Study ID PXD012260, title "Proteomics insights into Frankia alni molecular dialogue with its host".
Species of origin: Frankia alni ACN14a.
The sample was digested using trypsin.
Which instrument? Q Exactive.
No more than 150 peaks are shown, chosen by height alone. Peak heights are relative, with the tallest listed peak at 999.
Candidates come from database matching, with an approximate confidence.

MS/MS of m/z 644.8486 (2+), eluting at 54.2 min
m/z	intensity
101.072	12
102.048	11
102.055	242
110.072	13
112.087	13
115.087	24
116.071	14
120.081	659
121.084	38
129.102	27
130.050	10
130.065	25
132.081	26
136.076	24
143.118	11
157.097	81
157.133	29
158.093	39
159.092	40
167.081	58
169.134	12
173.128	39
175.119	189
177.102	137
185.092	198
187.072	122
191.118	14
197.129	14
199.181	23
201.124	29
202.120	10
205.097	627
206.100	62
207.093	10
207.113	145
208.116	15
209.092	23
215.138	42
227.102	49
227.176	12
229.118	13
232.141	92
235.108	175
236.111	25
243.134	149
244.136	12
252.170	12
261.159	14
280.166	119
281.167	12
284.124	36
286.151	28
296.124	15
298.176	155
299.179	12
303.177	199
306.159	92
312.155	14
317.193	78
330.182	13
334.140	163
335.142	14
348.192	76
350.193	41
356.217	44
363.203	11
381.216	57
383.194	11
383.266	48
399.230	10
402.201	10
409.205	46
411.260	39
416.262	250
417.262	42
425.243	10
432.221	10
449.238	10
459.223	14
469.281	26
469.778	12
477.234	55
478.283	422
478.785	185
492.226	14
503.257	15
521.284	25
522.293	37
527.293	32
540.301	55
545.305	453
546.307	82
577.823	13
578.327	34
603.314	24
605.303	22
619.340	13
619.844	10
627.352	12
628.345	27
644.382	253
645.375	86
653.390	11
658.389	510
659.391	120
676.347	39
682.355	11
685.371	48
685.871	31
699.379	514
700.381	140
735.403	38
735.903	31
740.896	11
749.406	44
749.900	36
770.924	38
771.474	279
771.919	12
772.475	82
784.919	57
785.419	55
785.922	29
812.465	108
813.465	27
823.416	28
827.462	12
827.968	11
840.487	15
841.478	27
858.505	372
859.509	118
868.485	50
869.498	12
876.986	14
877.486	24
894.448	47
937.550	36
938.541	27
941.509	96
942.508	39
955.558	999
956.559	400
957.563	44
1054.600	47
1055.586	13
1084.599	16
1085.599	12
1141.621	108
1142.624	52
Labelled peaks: 175.119 (y1 +R), 232.141 (y2 +G), 303.177 (y3 +A), 416.262 (y4 +I), 545.305 (y5 +E), 658.389 (y6 +L), 771.474 (y7 +L), 858.505 (y8 +S), 955.558 (y9 +P), 478.283 (y9++), 1084.599 (y10 +E), 1141.621 (y11 +G), 205.097 (b2 +FG), 334.140 (b3 +E), 158.093 (y1-NH3), 286.151 (y3-NH3), 527.293 (y5-H2O), 840.487 (y8-H2O), 841.478 (y8-NH3), 937.550 (y9-H2O), 469.281 (y9-H2O++), 177.102 (a2), 157.097 (internal PS-CO), 167.081 (internal PS-H2O), 173.128 (internal SL-CO), 185.092 (internal PS), 187.072 (internal GE), 199.181 (internal LL-CO), 201.124 (internal SL), 209.092 (internal EP-H2O), 215.138 (internal LE-CO), 227.102 (internal EP), 227.176 (internal LL), 243.134 (internal LE), 280.166 (internal PSL-H2O), 284.124 (internal GEP), 298.176 (internal PSL), 356.217 (internal LLE), 411.260 (internal PSLL), 540.301 (internal PSLLE), 653.390 (internal PSLLEI), 102.055 (imm. E), 112.087 (imm. R-NH3), 120.081 (imm. F), 121.084 (imm. F M+1), 206.100 (b2 M+1), 244.136 (internal LE M+1), 281.167 (internal PSL-H2O M+1), 299.179 (internal PSL M+1), 335.142 (b3 M+1), 417.262 (y4 M+1), 478.785 (y9++ M+1), 546.307 (y5 M+1), 659.391 (y6 M+1), 772.475 (y7 M+1), 859.509 (y8 M+1), 956.559 (y9 M+1), 957.563 (y9 M+2), 1085.599 (y10 M+1), 1142.624 (y11 M+1)
Proposed sequence: FGEPSLLEIAGR (0.99)
Chemical formula: C58H93N15O18; Cleavages seen: 11 of 11; Organism: Frankia alni; Observed mass: 1287.683 Da
Probably mixed in: SFLELPVADAAR/2 at m/z 644.85, with 235.108 (b2), 317.193 (y3), 348.192 (b3), 432.221 (y4), 477.234 (b4), 503.257 (y5), 699.379 (y7), 812.465 (y8), 941.509 (y9)